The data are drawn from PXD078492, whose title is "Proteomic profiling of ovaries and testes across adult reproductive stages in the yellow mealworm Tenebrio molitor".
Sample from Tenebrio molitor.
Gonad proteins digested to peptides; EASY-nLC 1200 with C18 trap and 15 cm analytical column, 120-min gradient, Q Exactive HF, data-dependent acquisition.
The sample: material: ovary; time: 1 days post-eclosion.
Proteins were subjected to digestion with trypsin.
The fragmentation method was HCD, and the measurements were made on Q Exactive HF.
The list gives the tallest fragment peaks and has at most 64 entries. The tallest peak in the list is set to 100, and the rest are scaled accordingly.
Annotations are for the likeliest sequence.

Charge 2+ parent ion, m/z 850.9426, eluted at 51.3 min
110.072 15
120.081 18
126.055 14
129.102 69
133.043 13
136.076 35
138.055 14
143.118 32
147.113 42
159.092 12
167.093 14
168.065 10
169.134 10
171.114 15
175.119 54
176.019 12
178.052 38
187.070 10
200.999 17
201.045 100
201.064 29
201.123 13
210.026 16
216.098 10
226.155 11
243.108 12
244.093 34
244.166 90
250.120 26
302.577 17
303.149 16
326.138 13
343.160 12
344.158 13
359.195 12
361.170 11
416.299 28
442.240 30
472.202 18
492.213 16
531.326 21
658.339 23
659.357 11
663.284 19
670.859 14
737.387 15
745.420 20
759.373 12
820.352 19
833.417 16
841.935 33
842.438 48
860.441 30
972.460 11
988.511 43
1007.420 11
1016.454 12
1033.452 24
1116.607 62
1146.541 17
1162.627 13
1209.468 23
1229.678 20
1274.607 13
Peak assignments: 175.119 y1 +R, 416.299 y3 +LK, 531.326 y4 +D, 745.420 y6 +VD, 860.441 y7 +D, 988.511 y8 +Q, 1116.607 y9 +K, 1229.678 y10 +I, 472.202 b4, 670.859 y11-NH3(2+), 326.138 b3-H2O, 201.123 a2, 841.935 p-H2O(2+), 842.438 p-NH3(2+), 343.160 internal VDQ
Plausible peptides:
  EVDQIKQDVDDLKR (99%)
Modified residues: none
Elemental formula: C71H121N21O27
Calculated mass: 1699.8741 Da
Explained intensity: 29%
Cleavages seen: 8 of 13
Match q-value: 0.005
Observed mass: 1699.871 Da
Stretches of unproven order: E1-Q4, V9-D10, L12-K13